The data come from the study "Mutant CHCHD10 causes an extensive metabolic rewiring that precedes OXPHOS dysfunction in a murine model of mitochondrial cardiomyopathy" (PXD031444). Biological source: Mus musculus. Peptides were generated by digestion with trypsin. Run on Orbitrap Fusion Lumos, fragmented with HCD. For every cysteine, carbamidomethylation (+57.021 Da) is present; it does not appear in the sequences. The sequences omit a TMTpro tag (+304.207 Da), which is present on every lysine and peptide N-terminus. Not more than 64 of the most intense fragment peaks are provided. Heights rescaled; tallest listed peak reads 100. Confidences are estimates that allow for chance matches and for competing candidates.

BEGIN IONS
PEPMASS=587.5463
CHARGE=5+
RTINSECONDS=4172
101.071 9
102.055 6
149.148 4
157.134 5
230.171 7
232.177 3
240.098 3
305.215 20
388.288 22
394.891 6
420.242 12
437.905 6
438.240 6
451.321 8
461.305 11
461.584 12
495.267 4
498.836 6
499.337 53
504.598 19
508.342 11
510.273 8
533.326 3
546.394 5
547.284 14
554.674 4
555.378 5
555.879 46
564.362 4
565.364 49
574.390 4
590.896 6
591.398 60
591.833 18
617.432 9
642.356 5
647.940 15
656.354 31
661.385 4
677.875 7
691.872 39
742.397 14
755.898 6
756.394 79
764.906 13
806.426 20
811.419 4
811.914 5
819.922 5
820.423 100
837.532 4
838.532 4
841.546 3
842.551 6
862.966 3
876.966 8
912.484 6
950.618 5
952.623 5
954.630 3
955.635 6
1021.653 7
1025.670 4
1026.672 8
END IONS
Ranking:
1. DLQHRLDEAEQLALKGGK (prob. 0.50)
2. DLQHRLDEAEQIALKGGK (prob. 0.50)
Explained peaks (top candidate):
451.32  y1
508.34  y2
565.36  y3
499.34  y4++
555.88  y5++
591.40  y6++
647.94  y7++
420.24  b1
533.33  b2
661.39  b3
591.83  b7++
394.89  b7+++
656.35  b8++
437.91  b8+++
691.87  b9++
461.58  b9+++
756.39  b10++
504.60  b10+++
820.42  b11++
547.28  b11+++
876.97  b12++
912.48  b13++
811.42  b11-H2O++
811.91  b11-NH3++
546.39  LK internal
617.43  ALK internal
101.07  imm(Q)
102.06  imm(E)
305.22  tag ion
438.24  b8+++ isotope